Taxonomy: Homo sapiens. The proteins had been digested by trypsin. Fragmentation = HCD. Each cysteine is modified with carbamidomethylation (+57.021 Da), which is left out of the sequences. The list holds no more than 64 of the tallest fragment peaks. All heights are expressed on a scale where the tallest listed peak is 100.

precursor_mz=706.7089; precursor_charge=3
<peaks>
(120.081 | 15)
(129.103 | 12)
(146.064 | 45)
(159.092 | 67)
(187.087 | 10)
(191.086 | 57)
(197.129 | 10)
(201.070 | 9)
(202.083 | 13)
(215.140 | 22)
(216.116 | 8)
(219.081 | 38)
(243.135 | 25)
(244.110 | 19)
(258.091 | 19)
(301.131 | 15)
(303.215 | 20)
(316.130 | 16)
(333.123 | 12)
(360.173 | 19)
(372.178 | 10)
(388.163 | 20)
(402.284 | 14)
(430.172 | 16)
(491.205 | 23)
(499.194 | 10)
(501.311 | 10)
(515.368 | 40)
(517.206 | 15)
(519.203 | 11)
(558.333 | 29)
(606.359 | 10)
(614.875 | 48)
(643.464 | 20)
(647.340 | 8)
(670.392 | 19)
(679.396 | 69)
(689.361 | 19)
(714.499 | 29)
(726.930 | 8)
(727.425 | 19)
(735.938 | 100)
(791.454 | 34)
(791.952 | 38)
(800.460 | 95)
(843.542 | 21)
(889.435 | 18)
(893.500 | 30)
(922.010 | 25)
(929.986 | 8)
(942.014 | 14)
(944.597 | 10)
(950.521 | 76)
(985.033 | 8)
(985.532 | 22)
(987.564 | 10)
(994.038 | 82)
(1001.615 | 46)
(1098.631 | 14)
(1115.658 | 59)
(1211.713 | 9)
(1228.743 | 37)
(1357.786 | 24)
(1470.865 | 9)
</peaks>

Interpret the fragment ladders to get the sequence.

Precursor m/z 706.7089, charge 3+, neutral mass 2117.105 Da.

Stepping through the y ions from the C-terminus, beginning from water plus a proton (19.018):
y2 303.215: +284.197 = perhaps K + R (order unknown)
y3 402.284: +99.069 = V
y4 515.368: +113.084 = L/I
y5 643.464: +128.096 = K
y6 714.499: +71.035 = A
y7 843.542: +129.043 = E
y8 944.597: +101.055 = T
y9 1001.615: +57.018 = G
y10 1115.658: +114.043 = N
y11 1228.743: +113.085 = L/I
y12 1357.786: +129.043 = E
y13 1470.865: +113.079 = L/I
Remainder from the last y ion to MH+: 647.25 = residues left unassigned

The b series goes from the N-terminus, and its starting value is a proton (1.007):
b2 219.081: +218.074 = perhaps A + M(+15.99), or M + S (order unknown)
b? 333.123: +114.042 = a gap consistent with N, or G + G
b? 519.203: +186.080 = W

Given the precursor mass, the b ion at 519.203 and the y ion at 1470.865 break bonds that are 129.05 apart: E

The steps fix {218.074}{114.042}WELELNGTEAKLV{284.197}, where a mass stands for residues that they leave open. Any L could be I.

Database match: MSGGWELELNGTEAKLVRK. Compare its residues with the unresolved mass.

The gap of 218.074 is MS, calculated 218.073.
The gap of 114.042 is GG, calculated 114.043.
The gap of 284.197 is RK, calculated 284.196.
The peptide's calculated mass is 2117.094 Da.

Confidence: high
Ion assignments: y2 at 303.215 | y3 at 402.284 | y4 at 515.368 | y5 at 643.464 | y6 at 714.499 | y7 at 843.542 | y8 at 944.597 | y9 at 1001.615 | y9^2 at 501.311 | y10 at 1115.658 | y10^2 at 558.333 | y11 at 1228.743 | y11^2 at 614.875 | y12 at 1357.786 | y12^2 at 679.396 | y13 at 1470.865 | y13^2 at 735.938 | y14^2 at 800.460 | y15^2 at 893.500 | y16^2 at 922.010 | y17^2 at 950.521 | y18^2 at 994.038 | b2 at 219.081 | b4 at 333.123 | b5 at 519.203 | y1-18 at 129.103 | y10-17 at 1098.631 | y11-17 at 1211.713 | y11-17^2 at 606.359 | y12-18^2 at 670.392 | y13-18^2 at 726.930 | y13-17^2 at 727.425 | y14-18^2 at 791.454 | y14-17^2 at 791.952 | y17-17^2 at 942.014 | y18-18^2 at 985.033 | y18-17^2 at 985.532 | b2-18 at 201.070 | b3-18 at 258.091 | a2 at 191.086 | a5 at 491.205 | internal SGG at 202.083 | internal EL-28 at 215.140 | internal EL at 243.135 | internal GW at 244.110 | internal GGW at 301.131 | internal WE at 316.130 | internal ELE at 372.178 | internal SGGW at 388.163 | internal GGWE at 430.172 | imm(W) at 159.092